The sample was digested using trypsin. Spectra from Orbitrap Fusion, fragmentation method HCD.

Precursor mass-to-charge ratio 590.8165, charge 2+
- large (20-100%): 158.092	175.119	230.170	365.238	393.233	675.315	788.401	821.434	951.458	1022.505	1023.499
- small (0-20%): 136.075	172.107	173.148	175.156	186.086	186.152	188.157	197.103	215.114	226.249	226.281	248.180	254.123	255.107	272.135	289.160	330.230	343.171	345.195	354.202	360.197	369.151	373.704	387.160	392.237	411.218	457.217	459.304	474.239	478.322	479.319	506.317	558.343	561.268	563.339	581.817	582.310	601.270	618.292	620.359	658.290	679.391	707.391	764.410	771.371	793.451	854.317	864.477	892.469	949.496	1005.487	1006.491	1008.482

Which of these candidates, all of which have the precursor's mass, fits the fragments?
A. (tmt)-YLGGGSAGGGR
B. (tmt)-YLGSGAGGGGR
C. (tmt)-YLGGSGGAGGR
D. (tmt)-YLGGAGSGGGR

The answer is (tmt)-YLGGSGGAGGR, option C. Matched ions (b and y): 13 for A, 12 for B, 17 for C and 12 for D.

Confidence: confident
Marked peaks:
immonium Y 136.075
y1-NH3 158.092
y1 175.119
int(GGA) 186.086
y2-NH3 215.114
cleaved tag 230.170
y3-NH3 272.135
y3 289.160
y4-NH3 343.171
y4 360.197
a1 365.238
b1 393.233
y6-NH3 457.217
y6 474.239
a2 478.322
b2 506.317
y7 561.268
b3 563.339
precursor-H2O++ 581.817
precursor-NH3++ 582.310
y8-NH3 601.270
y8 618.292
b4 620.359
y9-NH3 658.290
y9 675.315
a5 679.391
b5 707.391
b6 764.410
y10-NH3 771.371
y10 788.401
b7 821.434
a8 864.477
b8 892.469
b9 949.496